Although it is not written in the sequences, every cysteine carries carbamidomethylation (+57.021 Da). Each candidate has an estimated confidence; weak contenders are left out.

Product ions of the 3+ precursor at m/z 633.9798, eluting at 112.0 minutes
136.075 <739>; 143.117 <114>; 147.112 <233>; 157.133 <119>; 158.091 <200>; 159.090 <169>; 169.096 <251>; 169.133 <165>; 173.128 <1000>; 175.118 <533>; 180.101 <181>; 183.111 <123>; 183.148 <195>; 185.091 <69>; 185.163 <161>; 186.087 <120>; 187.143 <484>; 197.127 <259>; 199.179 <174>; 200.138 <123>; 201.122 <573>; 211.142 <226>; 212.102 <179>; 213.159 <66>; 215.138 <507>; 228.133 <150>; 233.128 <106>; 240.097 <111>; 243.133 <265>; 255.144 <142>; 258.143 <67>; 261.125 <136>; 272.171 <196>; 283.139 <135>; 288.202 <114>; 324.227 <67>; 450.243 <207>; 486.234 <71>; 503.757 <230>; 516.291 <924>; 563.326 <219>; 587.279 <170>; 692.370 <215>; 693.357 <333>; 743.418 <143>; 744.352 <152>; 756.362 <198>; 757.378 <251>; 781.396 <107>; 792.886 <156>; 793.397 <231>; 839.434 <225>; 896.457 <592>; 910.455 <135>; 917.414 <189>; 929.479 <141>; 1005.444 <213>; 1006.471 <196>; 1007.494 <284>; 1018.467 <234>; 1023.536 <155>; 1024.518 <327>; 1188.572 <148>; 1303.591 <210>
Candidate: VTTAYGSYQDANIPFPR
ID confidence: very likely, 90%
Modified residues: none
Matched intensity: 31%
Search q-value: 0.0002
From protein: GATOR2 complex protein WDR59 (Wdr59, Q8C0M0)
Organism: Mus musculus
Precursor neutral mass: 1898.918 Da
Residues the ladder does not order: V1-T2, T3-Q9, D10-A11, N12-I13, P14-F15
Identified fragments:
  136.075 Imm-Y
  158.091 y1-NH3
  173.128 a2
  175.118 y1
  183.111 b2-H2O
  201.122 b2
  255.144 y2-NH3
  272.171 y2
  516.291 y4
  743.418 y6
  929.479 y8

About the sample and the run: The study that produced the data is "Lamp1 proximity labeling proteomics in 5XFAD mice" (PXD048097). Origin (species): Mus musculus. Sample conditions: treatment: proximity labeling with Lamp1 bait. For digestion, trypsin was used. MS instrument: Q Exactive | fragmentation: HCD.